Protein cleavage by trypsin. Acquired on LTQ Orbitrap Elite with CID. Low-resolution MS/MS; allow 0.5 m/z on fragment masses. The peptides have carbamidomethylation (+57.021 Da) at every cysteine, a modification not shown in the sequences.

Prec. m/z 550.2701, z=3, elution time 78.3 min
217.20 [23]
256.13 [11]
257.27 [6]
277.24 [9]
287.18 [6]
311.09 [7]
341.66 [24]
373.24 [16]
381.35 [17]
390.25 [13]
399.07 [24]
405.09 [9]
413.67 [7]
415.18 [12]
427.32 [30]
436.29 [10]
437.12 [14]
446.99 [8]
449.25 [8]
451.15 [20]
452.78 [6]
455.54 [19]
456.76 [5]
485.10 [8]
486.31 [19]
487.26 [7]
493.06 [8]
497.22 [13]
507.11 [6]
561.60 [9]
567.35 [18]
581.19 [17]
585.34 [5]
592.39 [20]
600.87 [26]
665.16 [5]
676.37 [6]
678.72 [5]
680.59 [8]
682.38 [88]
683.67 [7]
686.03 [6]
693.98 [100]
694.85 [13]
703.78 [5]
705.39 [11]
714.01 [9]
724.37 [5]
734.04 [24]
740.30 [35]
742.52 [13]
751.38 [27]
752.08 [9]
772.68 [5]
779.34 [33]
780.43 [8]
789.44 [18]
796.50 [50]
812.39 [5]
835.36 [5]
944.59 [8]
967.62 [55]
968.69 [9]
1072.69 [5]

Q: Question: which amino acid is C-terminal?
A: K, lysine.

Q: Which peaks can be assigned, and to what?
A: 415.18 = y3; 486.31 = y4; 585.34 = y5; 682.38 = y6; 341.66 = y6(2+); 796.50 = y7; 399.07 = y7(2+); 455.54 = y8(2+); 1072.69 = y9; 600.87 = y10(2+); 693.98 = y11(2+); 751.38 = y12(2+); 449.25 = b3; 740.30 = b5; 427.32 = b6(2+); 967.62 = b7; 752.08 = b12(2+); 567.35 = y5-18; 742.52 = y12-18(2+); 835.36 = b6-18; 487.26 = y4 iso1; 968.69 = b7 iso1

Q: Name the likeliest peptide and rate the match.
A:
1) FDWQYINPVAHMK	high, 99%

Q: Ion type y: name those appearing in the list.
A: y3, y4, y5, y6, y7, y8, y9, y10, y11 and y12.